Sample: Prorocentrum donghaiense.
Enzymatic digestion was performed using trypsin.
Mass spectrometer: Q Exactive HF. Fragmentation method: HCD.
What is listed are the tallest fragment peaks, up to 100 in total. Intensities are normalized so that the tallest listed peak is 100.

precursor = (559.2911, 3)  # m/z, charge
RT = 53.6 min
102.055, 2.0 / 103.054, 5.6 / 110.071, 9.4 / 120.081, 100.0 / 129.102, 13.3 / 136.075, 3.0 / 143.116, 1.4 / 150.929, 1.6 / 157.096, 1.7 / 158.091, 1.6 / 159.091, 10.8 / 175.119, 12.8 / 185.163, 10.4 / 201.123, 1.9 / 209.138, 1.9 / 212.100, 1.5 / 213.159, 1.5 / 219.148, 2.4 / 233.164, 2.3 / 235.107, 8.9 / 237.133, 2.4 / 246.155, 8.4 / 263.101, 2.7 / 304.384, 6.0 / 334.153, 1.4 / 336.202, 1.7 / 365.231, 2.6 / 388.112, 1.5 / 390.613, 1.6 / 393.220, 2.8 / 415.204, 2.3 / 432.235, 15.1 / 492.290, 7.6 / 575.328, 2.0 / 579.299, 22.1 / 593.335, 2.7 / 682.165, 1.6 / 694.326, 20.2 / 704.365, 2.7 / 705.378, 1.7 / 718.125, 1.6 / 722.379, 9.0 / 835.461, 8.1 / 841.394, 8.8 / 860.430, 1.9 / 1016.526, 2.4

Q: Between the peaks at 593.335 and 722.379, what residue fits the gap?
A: Gap: 129.044 | Match: glutamate (E) | Residue mass: 129.043

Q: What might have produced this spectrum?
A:
#1 GVVHVTELFDFWAR (prob. 99%)

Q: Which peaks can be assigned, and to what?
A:
ion	m/z
Imm-E	102.055
Imm-H	110.071
Imm-F	120.081
a2	129.102
b2	157.096
y1-NH3	158.091
Imm-W	159.091
y1	175.119
internal VT	201.123
internal VH-CO	209.138
internal FD-CO	235.107
internal VH	237.133
y2	246.155
internal FD	263.101
internal FW	334.153
internal VVH	336.202
b4	393.220
y3-NH3	415.204
y3	432.235
b5	492.290
b6-H2O	575.328
y4	579.299
b6	593.335
y5	694.326
b7-H2O	704.365
b7	722.379
b8	835.461
y6	841.394

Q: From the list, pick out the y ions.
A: y1, y2, y3, y4, y5 and y6.